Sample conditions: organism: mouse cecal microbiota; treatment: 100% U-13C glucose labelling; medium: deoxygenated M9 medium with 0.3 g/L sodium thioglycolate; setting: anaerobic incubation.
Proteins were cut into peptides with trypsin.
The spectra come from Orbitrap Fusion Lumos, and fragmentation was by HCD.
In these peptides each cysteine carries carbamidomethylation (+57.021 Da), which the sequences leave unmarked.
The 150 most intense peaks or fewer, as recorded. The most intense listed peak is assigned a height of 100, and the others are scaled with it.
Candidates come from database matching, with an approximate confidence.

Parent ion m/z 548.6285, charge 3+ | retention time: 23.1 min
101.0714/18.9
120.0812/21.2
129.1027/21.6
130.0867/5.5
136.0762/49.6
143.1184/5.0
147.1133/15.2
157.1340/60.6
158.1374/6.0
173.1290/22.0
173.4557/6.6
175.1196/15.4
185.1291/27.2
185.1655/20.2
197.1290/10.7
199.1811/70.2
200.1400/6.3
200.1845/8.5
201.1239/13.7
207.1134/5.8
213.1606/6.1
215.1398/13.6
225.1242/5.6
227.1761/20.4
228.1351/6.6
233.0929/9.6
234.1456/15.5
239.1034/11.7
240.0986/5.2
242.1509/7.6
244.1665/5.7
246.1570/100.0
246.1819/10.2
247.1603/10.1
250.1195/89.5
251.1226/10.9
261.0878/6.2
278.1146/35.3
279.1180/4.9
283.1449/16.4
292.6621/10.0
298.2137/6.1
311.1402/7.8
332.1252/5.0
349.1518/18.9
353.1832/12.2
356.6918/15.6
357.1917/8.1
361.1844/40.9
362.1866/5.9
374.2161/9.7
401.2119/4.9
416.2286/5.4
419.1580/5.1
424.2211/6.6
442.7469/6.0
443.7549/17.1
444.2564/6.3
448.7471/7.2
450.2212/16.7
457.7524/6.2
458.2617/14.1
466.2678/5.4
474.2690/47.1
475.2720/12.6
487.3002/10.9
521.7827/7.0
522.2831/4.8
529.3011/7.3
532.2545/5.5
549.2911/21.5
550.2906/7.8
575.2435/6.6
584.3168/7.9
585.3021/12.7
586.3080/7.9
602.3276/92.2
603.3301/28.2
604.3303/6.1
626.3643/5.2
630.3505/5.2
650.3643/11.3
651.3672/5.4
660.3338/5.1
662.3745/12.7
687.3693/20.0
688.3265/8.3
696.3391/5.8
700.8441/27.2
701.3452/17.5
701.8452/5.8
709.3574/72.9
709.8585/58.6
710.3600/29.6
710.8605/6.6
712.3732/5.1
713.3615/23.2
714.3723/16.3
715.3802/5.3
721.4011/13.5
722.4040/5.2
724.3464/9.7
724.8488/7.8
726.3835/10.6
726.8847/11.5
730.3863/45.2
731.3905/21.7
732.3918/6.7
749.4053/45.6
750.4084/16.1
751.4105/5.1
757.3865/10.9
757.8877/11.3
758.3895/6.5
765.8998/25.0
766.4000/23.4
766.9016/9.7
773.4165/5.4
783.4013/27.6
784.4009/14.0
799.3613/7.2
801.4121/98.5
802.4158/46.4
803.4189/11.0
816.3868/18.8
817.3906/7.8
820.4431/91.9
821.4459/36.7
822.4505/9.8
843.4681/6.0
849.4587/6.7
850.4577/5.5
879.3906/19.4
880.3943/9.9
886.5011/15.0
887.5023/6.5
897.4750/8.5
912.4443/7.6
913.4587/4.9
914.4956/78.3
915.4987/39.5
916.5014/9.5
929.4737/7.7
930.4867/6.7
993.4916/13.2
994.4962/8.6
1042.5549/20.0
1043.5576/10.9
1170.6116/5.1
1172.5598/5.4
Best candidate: IISRDESLQQIDAR (confidence 99%)
Modifications: none | Calculated mass: 1642.8638 Da | Bond coverage: 9 of 13 | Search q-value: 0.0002 | Precursor neutral mass: 1642.864 Da | Order not fixed by the main ion series: S3-S7
Assigned peaks: immonium Q = 101.0714 | int. IS-CO = 173.1290 | y1 = 175.1196 | a2 = 199.1811 | a2 13C = 200.1845 | int. IS = 201.1239 | b2 = 227.1761 | int. LQ = 242.1509 | y2 = 246.1570 | y2 13C = 247.1603 | y5-H2O(2+) = 292.6621 | y6-H2O(2+) = 356.6918 | y6-H2O(2+) 13C = 357.1917 | y3 = 361.1844 | y3 13C = 362.1866 | b7(2+) = 401.2119 | b8-H2O(2+) = 448.7471 | b8(2+) = 457.7524 | y4 = 474.2690 | y4 13C = 475.2720 | b9(2+) = 521.7827 | b9(2+) 13C = 522.2831 | y5-H2O = 584.3168 | y5-NH3 = 585.3021 | y5-NH3 13C = 586.3080 | y5 = 602.3276 | y5 13C = 603.3301 | y5 13C2 = 604.3303 | y12-NH3(2+) = 700.8441 | y12-NH3(2+) 13C = 701.3452 | y12-NH3(2+) 13C2 = 701.8452 | y12(2+) = 709.3574 | y12(2+) 13C = 709.8585 | y12(2+) 13C2 = 710.3600 | y12(2+) 13C3 = 710.8605 | y6-H2O = 712.3732 | y6-NH3 = 713.3615 | b13-H2O(2+) = 726.3835 | b13-H2O(2+) 13C = 726.8847 | y6 = 730.3863 | y6 13C = 731.3905 | y6 13C2 = 732.3918 | y13-NH3(2+) = 757.3865 | y13-NH3(2+) 13C = 757.8877 | y13-NH3(2+) 13C2 = 758.3895 | y13(2+) = 765.8998 | y13(2+) 13C = 766.4000 | y13(2+) 13C2 = 766.9016 | a7 = 773.4165 | b7-H2O = 783.4013 | b7-H2O 13C = 784.4009 | b7 = 801.4121 | b7 13C = 802.4158 | b7 13C2 = 803.4189 | y7 = 843.4681 | a8 = 886.5011 | a8 13C = 887.5023 | b8-NH3 = 897.4750 | b8 = 914.4956 | b8 13C = 915.4987 | b8 13C2 = 916.5014 | b9 = 1042.5549 | b9 13C = 1043.5576 | b10 = 1170.6116
Looks chimeric with: NYASLVTDSK, 2+, precursor 549.28. Ions: y1 = 147.1133 | y2 = 234.1456 | b2 = 278.1146 | b3 = 349.1518 | y4 = 450.2212 | y5 = 549.2911 | y6 = 662.3745 | y7 = 749.4053 | y8 = 820.4431